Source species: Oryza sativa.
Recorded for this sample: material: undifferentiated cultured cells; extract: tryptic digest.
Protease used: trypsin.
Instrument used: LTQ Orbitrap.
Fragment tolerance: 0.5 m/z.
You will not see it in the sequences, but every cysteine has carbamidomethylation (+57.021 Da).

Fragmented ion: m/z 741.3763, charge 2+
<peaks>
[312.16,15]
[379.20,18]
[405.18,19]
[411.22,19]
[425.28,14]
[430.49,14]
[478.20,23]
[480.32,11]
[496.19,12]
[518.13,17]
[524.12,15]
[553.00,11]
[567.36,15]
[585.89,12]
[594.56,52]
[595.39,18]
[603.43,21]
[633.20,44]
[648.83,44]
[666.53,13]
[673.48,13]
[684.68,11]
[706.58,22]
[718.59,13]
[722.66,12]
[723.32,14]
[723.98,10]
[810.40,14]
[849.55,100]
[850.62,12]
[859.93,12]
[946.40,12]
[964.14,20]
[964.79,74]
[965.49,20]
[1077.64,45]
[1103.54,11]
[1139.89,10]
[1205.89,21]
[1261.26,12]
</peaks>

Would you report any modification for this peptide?
No, none to report.

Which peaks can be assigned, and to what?
y3	379.20
b3	405.18
y7++	425.28
b4	518.13
y10-H2O++	594.56
y10++ or y5-H2O	603.43
b5	633.20
y7	849.55
y7 isotope	850.62
y8-H2O or a8	946.40
y8	964.79
y9	1077.64
b9	1103.54

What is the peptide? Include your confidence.
1. IYQIDPMLEGFR (99%)

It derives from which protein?
1,4-alpha-glucan branching enzyme (OsJ_14706, B9FF16), residues 162 to 173 (not unique: other genes encoding it, 3).